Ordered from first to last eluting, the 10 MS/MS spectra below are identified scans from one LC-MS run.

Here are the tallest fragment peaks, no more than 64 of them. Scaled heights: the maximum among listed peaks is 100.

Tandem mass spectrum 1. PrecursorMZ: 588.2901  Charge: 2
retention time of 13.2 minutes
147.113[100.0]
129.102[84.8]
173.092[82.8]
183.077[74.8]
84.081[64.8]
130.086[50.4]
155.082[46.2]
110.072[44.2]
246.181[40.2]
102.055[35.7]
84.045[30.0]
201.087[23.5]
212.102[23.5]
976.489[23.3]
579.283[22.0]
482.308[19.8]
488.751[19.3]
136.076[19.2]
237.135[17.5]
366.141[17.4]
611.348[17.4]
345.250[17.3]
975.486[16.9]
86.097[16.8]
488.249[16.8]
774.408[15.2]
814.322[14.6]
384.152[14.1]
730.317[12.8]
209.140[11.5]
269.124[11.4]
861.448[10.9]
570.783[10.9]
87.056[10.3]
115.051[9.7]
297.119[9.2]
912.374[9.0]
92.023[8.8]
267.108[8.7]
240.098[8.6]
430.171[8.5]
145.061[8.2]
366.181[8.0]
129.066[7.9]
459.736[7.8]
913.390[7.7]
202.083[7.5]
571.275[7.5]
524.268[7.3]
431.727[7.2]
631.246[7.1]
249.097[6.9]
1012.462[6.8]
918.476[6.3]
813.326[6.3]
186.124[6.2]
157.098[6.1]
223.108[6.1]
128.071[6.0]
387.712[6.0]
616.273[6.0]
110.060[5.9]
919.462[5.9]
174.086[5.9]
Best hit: EAGGSYEHVVK
Confidence: near certain, 99%
Next best: none found
Fragment assignments: 84.045 = imm. E-H2O | 84.081 = imm. K-NH3 | 87.056 = int(GG-CO) | 102.055 = a1 | 110.072 = imm. H | 115.051 = int(GG) | 129.066 = int(AG) | 129.102 = y1-H2O | 130.086 = y1-NH3 | 136.076 = imm. Y | 145.061 = int(GS) | 147.113 = y1 | 173.092 = a2 | 183.077 = b2-H2O | 201.087 = b2 | 202.083 = int(GGS) | 209.140 = int(HV-CO) | 237.135 = int(HV) | 240.098 = b3-H2O | 246.181 = y2 | 249.097 = int(EH-H2O) | 267.108 = int(EH) | 297.119 = b4-H2O | 345.250 = y3 | 384.152 = b5-H2O | 387.712 = y6^2 | 430.171 = int(YEH) | 459.736 = y8^2 | 482.308 = y4 | 488.249 = y9^2 | 488.751 = y9^2 M+1 | 579.283 = parent-H2O^2 | 611.348 = y5 | 774.408 = y6 | 861.448 = y7 | 918.476 = y8 | 975.486 = y9

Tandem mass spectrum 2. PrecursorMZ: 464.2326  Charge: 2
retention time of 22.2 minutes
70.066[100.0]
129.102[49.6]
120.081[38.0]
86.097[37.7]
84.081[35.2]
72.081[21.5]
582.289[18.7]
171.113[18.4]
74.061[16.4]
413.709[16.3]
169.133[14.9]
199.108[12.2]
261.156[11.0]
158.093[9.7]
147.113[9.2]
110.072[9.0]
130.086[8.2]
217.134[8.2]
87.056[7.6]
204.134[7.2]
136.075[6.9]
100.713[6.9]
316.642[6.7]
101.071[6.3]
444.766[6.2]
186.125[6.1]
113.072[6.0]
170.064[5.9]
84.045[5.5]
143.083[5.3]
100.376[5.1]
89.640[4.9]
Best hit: TPFGTYGGK
Confidence: near certain, 99%
Next best: none found
Fragment assignments: 70.066 = imm. P | 74.061 = a1 | 84.081 = imm. K-NH3 | 120.081 = imm. F | 129.102 = y1-H2O | 130.086 = y1-NH3 | 136.075 = imm. Y | 147.113 = y1 | 171.113 = a2 | 186.125 = y2-H2O | 199.108 = b2 | 204.134 = y2 | 261.156 = y3 | 413.709 = y8^2 | 582.289 = y6

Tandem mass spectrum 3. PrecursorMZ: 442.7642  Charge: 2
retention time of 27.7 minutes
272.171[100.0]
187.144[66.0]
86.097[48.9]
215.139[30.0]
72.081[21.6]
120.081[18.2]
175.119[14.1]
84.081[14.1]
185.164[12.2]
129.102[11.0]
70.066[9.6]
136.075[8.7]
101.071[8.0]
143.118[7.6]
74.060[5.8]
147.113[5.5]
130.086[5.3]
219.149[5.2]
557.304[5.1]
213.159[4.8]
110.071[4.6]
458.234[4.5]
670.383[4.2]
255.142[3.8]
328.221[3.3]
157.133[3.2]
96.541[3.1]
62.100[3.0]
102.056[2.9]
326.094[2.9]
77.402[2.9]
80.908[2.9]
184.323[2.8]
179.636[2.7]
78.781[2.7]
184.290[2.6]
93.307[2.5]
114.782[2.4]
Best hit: TLGDLIPR
Confidence: very likely, 90%
Next best: none found
Fragment assignments: 70.066 = imm. P | 74.060 = a1 | 86.097 = imm. L/I | 175.119 = y1 | 187.144 = a2 | 215.139 = b2 | 255.142 = y2-NH3 | 272.171 = y2 | 670.383 = y6

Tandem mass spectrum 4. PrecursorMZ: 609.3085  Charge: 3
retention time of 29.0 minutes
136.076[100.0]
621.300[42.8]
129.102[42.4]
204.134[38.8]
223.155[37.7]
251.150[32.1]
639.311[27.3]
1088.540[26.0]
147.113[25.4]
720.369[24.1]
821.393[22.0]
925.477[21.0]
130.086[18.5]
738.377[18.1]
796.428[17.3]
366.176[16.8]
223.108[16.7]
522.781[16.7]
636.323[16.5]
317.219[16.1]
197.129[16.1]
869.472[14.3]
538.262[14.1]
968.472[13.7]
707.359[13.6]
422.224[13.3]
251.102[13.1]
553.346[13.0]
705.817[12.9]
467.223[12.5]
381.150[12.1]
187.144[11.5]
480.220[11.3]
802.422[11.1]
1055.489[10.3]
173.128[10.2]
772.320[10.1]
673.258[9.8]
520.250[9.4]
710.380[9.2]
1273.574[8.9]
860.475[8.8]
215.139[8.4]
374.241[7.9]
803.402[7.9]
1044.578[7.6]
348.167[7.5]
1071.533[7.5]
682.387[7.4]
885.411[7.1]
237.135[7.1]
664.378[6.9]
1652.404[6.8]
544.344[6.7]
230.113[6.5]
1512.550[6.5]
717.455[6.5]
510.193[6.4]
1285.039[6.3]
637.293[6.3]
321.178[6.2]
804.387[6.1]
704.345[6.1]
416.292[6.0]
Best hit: HIDTATVYENEHVIGK
Confidence: near certain, 99%
Next best: none found
Fragment assignments: 129.102 = y1-H2O | 130.086 = y1-NH3 | 136.076 = imm. Y | 147.113 = y1 | 204.134 = y2 | 223.155 = a2 | 237.135 = int(HV) | 251.150 = b2 | 317.219 = y3 | 348.167 = b3-H2O | 366.176 = b3 | 381.150 = int(NEH) | 416.292 = y4 | 467.223 = b4 | 480.220 = int(NEHV) | 510.193 = int(ENEH) | 520.250 = b5-H2O | 538.262 = b5 | 553.346 = y5 | 621.300 = b6-H2O | 636.323 = y11-NH3^2 | 637.293 = b11^2 | 639.311 = b6 | 664.378 = y6-H2O | 682.387 = y6 | 705.817 = b12^2 | 710.380 = a7 | 720.369 = b7-H2O | 738.377 = b7 | 796.428 = y7 | 925.477 = y8 | 1088.540 = y9 | 1273.574 = b11

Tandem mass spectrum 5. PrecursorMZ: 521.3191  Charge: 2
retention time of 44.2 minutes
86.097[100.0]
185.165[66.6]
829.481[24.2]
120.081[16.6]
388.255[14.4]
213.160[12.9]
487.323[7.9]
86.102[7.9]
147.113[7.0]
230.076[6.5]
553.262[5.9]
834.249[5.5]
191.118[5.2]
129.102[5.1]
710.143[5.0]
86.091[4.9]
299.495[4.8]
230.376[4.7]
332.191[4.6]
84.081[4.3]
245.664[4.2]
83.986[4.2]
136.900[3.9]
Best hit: LVDNIVGALK
Confidence: very likely, 90%
Next best: none found
Fragment assignments: 84.081 = imm. K-NH3 | 86.097 = imm. L/I | 129.102 = y1-H2O | 147.113 = y1 | 185.165 = a2 | 213.160 = b2 | 230.076 = int(DN) | 388.255 = y4 | 487.323 = y5 | 829.481 = y8

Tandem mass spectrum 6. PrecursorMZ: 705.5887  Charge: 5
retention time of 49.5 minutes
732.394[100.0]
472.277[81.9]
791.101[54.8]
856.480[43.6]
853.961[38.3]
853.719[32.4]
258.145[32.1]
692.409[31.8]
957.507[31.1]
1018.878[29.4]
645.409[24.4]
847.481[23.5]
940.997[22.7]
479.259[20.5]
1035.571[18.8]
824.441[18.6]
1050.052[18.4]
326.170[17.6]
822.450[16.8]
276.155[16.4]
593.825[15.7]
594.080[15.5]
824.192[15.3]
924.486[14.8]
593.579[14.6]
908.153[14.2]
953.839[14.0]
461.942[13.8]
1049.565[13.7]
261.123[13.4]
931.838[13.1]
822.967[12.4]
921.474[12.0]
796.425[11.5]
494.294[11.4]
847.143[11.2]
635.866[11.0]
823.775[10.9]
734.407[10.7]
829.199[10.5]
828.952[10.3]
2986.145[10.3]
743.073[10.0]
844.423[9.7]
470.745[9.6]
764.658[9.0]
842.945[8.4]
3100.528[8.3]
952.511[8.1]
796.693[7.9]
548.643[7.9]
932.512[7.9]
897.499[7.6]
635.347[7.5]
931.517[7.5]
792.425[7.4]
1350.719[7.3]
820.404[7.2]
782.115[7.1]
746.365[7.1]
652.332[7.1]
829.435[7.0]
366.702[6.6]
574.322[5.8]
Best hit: IVEKPVHIDRPVPYPVDRPYPVPQPYPVEK
Confidence: very likely, 90%
Next best: none found
Fragment assignments: 258.145 = y2-H2O | 261.123 = int(PY) | 276.155 = y2 | 326.170 = int(PVE) | 366.702 = y6^2 | 461.942 = b12^3 | 470.745 = y8-NH3^2 | 472.277 = y4 | 479.259 = y8^2 | 494.294 = b13^3 | 548.643 = b14^3 | 635.347 = y5 | 692.409 = b12^2 | 732.394 = y6 | 791.101 = b20^3 | 842.945 = y14^2 | 856.480 = b22^3 | 931.517 = b24^3 | 940.997 = y16^2 | 957.507 = y8 | 1018.878 = y26^3

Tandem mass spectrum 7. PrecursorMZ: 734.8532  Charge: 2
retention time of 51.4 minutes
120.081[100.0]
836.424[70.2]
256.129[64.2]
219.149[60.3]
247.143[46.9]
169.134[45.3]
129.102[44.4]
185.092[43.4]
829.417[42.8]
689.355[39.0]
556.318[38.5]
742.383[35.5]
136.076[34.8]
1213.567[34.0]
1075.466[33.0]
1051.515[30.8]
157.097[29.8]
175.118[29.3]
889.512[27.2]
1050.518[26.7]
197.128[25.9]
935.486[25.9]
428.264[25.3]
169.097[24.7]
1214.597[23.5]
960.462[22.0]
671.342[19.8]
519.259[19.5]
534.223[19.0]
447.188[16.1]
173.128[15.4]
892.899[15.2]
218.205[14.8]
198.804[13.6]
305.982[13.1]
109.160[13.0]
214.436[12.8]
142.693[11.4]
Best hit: SPAYDVFGLETNR
Confidence: very likely, 90%
Next best: none found
Fragment assignments: 120.081 = imm. F | 136.076 = imm. Y | 157.097 = a2 | 169.097 = int(PA) | 175.118 = y1 | 185.092 = b2 | 219.149 = int(VF-CO) | 247.143 = int(VF) | 256.129 = b3 | 447.188 = int(PAYD) | 519.259 = y4 | 534.223 = b5 | 671.342 = y6-H2O | 689.355 = y6 | 836.424 = y7 | 935.486 = y8 | 1050.518 = y9 | 1051.515 = y9 M+1 | 1213.567 = y10

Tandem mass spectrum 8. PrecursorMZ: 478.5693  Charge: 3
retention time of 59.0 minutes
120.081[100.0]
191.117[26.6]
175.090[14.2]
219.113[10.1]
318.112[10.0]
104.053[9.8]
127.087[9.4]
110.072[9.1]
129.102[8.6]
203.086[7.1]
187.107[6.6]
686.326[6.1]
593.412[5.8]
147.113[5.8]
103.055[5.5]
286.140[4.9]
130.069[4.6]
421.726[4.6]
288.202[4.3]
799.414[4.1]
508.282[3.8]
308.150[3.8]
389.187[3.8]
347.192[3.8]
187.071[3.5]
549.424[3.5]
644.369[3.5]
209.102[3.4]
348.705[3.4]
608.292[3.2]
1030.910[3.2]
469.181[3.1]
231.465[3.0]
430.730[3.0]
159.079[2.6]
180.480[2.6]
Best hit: FAMADVLAHMAEK
Confidence: near certain, 99%
Next best: none found
Fragment assignments: 104.053 = imm. M | 110.072 = imm. H | 120.081 = imm. F | 129.102 = y1-H2O | 130.069 = y2-NH3^2 | 147.113 = y1 | 175.090 = int(AM-CO) | 187.071 = int(AD) | 191.117 = a2 | 203.086 = int(AM) | 209.102 = int(AH) | 219.113 = b2 | 286.140 = int(ADV) | 308.150 = y5^2 | 318.112 = int(MAD) | 347.192 = y3 | 608.292 = y11^2 | 686.326 = y6 | 799.414 = y7

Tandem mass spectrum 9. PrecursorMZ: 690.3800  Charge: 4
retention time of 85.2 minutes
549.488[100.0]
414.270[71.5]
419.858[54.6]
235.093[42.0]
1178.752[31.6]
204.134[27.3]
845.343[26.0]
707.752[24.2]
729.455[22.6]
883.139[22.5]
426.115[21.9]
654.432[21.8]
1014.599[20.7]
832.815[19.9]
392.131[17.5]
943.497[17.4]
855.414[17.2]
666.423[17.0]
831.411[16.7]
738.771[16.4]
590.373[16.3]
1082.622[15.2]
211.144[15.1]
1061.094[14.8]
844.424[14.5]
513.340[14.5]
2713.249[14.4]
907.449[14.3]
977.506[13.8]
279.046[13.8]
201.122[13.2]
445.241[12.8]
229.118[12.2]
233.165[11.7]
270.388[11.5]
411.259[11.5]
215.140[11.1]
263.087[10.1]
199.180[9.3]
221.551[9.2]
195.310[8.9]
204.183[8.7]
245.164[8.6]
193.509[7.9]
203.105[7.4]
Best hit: IC(+45.99)EFVGGEKPDFIVPLKDLVVPLGK
Confidence: very likely, 90%
Next best: none found
Fragment assignments: 204.134 = y2 | 235.093 = a2 | 263.087 = b2 | 392.131 = b3 | 414.270 = y4 | 426.115 = int(C(+45.99)EF) | 513.340 = y5 | 666.423 = int(PLKDLV) | 707.752 = y20^3 | 832.815 = y23^3 | 1178.752 = y11

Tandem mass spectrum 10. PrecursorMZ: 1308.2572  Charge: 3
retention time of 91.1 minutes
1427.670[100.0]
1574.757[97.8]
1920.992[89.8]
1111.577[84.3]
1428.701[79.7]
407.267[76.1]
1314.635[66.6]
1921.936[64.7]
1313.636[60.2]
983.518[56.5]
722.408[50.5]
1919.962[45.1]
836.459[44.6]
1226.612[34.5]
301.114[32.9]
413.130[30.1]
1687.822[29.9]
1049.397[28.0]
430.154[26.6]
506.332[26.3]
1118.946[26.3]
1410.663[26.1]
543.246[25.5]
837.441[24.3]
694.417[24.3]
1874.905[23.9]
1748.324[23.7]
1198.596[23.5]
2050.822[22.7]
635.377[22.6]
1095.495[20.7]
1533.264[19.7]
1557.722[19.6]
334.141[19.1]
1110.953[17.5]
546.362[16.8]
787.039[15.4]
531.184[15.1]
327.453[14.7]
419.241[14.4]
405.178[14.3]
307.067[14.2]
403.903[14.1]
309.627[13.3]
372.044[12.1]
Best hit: GNEELSDTLDIDHDYNAFADIFNSDGAFNSEVFLK
Confidence: very likely, 90%
Next best: none found
Fragment assignments: 301.114 = b3 | 334.141 = int(FAD) | 405.178 = int(AFAD) | 407.267 = y3 | 413.130 = b4-NH3 | 430.154 = b4 | 506.332 = y4 | 531.184 = int(DHDY) | 543.246 = b5 | 635.377 = y5 | 722.408 = y6 | 836.459 = y7 | 983.518 = y8 | 1111.577 = y10 | 1226.612 = y11 | 1313.636 = y12 | 1314.635 = y12 M+1 | 1410.663 = y13-NH3 | 1427.670 = y13 | 1557.722 = y14-NH3 | 1574.757 = y14 | 1687.822 = y15

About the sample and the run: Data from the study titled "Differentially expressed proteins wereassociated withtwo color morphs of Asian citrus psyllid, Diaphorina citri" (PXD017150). Species of origin: Diaphorina citri. Whole psyllids cryoground, TCA/acetone precipitation, urea/TEAB resuspension, DTT reduction, MMTS alkylation, trypsin digestion, MCX SPE cleanup; LC-MS/MS on a Q Exactive. Protein digestion was performed with trypsin. Instrument = Q Exactive.